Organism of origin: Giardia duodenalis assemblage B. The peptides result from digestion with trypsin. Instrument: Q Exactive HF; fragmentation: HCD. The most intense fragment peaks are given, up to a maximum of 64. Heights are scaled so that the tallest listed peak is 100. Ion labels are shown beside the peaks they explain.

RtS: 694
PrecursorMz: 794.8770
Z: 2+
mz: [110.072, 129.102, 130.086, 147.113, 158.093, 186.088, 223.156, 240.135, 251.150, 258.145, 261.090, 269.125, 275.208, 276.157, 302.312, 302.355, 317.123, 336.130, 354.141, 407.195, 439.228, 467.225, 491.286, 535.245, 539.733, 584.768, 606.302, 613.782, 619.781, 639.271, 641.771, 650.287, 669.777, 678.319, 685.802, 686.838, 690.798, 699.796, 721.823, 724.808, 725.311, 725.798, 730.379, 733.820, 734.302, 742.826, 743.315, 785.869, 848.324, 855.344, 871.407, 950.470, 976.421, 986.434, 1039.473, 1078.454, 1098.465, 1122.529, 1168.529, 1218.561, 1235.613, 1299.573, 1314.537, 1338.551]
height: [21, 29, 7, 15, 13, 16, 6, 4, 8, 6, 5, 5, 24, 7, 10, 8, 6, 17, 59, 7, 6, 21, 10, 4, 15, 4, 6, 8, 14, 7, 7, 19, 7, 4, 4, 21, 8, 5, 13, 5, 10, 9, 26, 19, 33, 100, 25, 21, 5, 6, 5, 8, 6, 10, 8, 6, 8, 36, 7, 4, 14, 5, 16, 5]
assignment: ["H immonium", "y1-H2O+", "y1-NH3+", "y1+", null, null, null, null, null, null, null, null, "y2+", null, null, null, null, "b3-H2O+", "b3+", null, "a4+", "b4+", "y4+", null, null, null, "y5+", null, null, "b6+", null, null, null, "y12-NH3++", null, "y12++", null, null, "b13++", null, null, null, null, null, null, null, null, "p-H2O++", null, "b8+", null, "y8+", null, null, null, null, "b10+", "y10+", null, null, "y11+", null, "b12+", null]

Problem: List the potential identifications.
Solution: SEHIGDTDKDTDKK 0.99

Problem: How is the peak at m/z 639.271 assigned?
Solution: The peak at m/z 639.271 belongs to b6+, i.e. the first 6 residues (SEHIGD), charge 1+.

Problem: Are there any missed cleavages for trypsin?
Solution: The peptide has 2, after K9 and K13.

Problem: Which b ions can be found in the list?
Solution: b3, b4, b6, b8, b10, b12 and b13.

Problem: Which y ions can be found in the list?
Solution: y1, y2, y4, y5, y8, y10, y11 and y12.